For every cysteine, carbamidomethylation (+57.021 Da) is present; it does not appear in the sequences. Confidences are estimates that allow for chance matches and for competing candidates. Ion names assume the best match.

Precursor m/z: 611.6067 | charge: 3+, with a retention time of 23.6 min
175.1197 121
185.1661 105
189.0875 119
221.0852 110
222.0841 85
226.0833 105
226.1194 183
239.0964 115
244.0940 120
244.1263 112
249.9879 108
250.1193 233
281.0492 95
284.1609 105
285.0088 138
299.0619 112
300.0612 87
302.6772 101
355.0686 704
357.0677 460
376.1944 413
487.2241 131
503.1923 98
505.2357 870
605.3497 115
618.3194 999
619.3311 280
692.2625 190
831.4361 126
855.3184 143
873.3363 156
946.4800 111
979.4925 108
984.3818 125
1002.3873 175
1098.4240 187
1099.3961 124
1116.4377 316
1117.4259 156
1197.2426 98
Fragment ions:
175.1197 y_1
226.0833 b_2-H2O
244.0940 b_2
376.1944 y_3
487.2241 y_4-H2O
505.2357 y_4
618.3194 y_5
692.2625 b_6-H2O
831.4361 y_7
855.3184 b_7-H2O
873.3363 b_7
984.3818 b_8-H2O
1002.3873 b_8
1098.4240 b_9-H2O
1099.3961 b_9-NH3
1116.4377 b_9
First choice: ENVDHDYENVIESNR, 0.99
Modified residues: none
Formula: C75H113N23O31
Precursor mass error: +0.5 ppm
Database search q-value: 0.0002
Order taken from the database: E1-N2, V3-Y7, S13-N14

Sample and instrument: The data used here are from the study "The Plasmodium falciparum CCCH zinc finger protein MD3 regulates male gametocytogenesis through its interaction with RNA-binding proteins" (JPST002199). Enzymatic digestion was performed using trypsin. Fragmentation = HCD.